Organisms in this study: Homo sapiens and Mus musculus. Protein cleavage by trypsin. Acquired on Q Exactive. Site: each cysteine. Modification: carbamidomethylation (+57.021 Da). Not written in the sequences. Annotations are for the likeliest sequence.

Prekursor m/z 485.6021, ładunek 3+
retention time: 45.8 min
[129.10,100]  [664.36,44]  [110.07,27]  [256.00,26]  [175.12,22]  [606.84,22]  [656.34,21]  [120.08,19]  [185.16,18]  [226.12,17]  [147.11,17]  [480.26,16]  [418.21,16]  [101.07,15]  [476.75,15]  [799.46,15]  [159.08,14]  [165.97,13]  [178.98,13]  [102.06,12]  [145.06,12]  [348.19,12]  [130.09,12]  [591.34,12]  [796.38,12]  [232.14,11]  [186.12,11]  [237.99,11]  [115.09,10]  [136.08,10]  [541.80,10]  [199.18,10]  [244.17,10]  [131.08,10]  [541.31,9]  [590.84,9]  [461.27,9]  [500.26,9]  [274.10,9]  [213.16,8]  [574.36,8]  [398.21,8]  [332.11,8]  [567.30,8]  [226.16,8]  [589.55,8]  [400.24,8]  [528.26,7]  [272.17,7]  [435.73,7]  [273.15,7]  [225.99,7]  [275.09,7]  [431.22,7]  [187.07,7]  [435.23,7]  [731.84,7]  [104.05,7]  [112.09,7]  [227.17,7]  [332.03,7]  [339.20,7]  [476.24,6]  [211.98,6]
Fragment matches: 147.11: y1+ | 131.08: y2++ | 348.19: y3+ | 461.27: y4+ | 574.36: y5+ | 799.46: y7+ | 400.24: y7++ | 159.08: b2+ | 431.22: b5+ | 656.34: b7+ | 129.10: y1-H2O+ | 130.09: y1-NH3+ | 101.07: immonium Q
Proposed peptides: {"ASGKSPQPQLLSNK": 0.99}
Mods: none; Intensity explained: 29%; Bond coverage: 8 of 13; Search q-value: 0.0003; From protein: Leucine--tRNA ligase, mitochondrial (LARS2, Q15031); Species: Homo sapiens; Measured neutral mass: 1453.784 Da; Order not shown by the fragments: A1-S2, G3-S5, P6-Q7, P8-Q9